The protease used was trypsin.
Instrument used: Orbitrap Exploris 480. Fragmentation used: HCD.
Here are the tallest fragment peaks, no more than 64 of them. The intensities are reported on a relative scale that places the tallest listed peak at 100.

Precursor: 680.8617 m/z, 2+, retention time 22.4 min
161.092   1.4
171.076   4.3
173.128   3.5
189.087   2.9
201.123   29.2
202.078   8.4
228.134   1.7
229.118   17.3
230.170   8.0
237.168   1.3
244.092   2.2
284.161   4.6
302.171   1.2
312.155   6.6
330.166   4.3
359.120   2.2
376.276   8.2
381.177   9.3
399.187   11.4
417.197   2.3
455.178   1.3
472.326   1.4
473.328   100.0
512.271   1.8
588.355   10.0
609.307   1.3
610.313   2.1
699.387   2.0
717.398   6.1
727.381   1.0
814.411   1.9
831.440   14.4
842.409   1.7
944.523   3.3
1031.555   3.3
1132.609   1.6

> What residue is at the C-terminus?
Lysine (K)

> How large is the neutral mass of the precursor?
It comes to 1359.709 Da, via (m/z − 1.00728) × 2.

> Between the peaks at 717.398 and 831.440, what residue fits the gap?
Observed 114.042, residue mass 114.043, matched to asparagine (N).

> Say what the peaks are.
internal TS-CO (161.09), internal TS-H2O (171.08), internal TS (189.09), a2 (201.12), internal LN (228.13), b2 (229.12), whole tag (230.17), internal NE (244.09), a3 (302.17), b3-H2O (312.16), b3 (330.17), internal NED (359.12), y1 (376.28), b4-H2O (399.19), b4 (417.20), y2 (473.33), b5-H2O (512.27), y3 (588.36), y4-H2O (699.39), y4 (717.40), y5-NH3 (814.41), y5 (831.44), y6 (944.52), y7 (1031.56), y8 (1132.61)

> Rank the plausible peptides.
  DITSLNEDPK(+229.16), probability 0.95

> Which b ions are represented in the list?
b2, b3 and b4.

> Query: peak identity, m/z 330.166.
That's b3 at m/z 330.166, in other words the first 3 residues (DIT), charge 1+.

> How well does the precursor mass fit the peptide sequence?
The mass error is +0.3 ppm, as the calculated m/z is 680.8615.